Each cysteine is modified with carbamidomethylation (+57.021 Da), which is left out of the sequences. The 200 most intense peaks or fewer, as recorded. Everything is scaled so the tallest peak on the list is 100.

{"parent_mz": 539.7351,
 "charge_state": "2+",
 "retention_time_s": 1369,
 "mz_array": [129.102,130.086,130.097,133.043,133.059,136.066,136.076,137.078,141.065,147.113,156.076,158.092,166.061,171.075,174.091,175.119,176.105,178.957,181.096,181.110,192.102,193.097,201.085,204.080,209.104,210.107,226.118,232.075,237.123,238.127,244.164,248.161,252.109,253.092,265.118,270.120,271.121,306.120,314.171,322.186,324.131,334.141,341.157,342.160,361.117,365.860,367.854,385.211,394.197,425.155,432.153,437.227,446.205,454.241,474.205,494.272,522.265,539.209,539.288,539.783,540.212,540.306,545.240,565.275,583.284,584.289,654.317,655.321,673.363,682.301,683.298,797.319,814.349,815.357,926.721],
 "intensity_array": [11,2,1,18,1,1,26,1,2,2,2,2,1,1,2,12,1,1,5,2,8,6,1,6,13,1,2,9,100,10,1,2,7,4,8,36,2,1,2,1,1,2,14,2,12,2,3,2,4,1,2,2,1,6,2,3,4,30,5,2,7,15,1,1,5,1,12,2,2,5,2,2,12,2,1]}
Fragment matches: y1 +N at 133.06; y2 +H at 270.12; y3 +A at 341.16; y4 +I at 454.24; y5 +E at 583.28; y6 +A at 654.32; y7 +C at 814.35; b2 +TY at 265.12; y2-H2O at 252.11; y2-NH3 at 253.09; y3-NH3 at 324.13; y5-H2O at 565.28; y7-NH3 at 797.32; a2 at 237.12; int AH-CO at 181.11; int AE at 201.09; int CA-CO at 204.08; int AH at 209.10; int CA at 232.08; int AEI at 314.17; int IAH at 322.19; int CAE at 361.12; int AEIA at 385.21; int CAEI at 474.21; immonium C(cam) at 133.04; immonium Y at 136.08; immonium Y isotope at 137.08; int AH isotope at 210.11; a2 isotope at 238.13; y2 isotope at 271.12; y3 isotope at 342.16; y5 isotope at 584.29; y6 isotope at 655.32; y7 isotope at 815.36
Interpretation: TYCAEIAHN
Confidence: near certain, 99%
Modifications: only the fixed ones
Molecular formula: C45H67N13O16S
Intensity explained: 67%
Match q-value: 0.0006
Stretches of unproven order: T1-Y2

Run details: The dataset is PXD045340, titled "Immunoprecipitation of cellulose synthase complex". The biological source of the sample is Arabidopsis thaliana. Conditions of this sample: material: seedlings; genotype: expressing LTi6b-GFP; treatment: control bait LTi6b-GFP; time: 10 days old; extract: GFP-Trap immunoprecipitation, on-bead trypsin digest. Proteins were subjected to digestion with trypsin. Spectra were recorded on Q Exactive using HCD fragmentation.